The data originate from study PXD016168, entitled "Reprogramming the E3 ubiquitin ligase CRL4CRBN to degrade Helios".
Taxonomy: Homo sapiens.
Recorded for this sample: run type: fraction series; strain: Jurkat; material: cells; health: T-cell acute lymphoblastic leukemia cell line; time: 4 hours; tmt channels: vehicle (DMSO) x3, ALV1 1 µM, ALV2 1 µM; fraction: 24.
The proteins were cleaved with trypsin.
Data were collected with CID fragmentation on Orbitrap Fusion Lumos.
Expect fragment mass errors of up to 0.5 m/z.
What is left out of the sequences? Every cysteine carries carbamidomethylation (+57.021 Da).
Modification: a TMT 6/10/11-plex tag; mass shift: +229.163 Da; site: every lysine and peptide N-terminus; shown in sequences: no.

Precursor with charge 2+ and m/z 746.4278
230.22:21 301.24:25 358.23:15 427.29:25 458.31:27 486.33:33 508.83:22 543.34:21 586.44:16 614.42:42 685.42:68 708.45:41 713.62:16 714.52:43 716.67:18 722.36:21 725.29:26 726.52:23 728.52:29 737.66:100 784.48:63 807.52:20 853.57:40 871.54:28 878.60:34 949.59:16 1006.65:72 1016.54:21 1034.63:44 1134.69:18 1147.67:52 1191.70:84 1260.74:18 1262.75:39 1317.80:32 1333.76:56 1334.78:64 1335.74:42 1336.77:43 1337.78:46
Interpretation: AGQGAAVSYLLGR, 0.99
Theoretical neutral mass: 1490.8408 Da
Error: +0.2 ppm
Explained intensity: 63%
Backbone bonds with an ion: 12 of 12
Taxon: Homo sapiens
Observed mass: 1490.841 Da
Explained peaks: b1 (301.24), b2 (358.23), y4 or a3 (458.31), b3 (486.33), b4 (543.34), a5 (586.44), b5 (614.42), b6 (685.42), y6 (708.45), parent-H2O 2+ (737.66), b7 (784.48), y7 (807.52), b8-H2O (853.57), b8 (871.54), y8 (878.60), y9 (949.59), y10 (1006.65), b9-H2O (1016.54), b9 (1034.63), y11 (1134.69), b10 (1147.67), y12 (1191.70), b11 (1260.74), b12 (1317.80)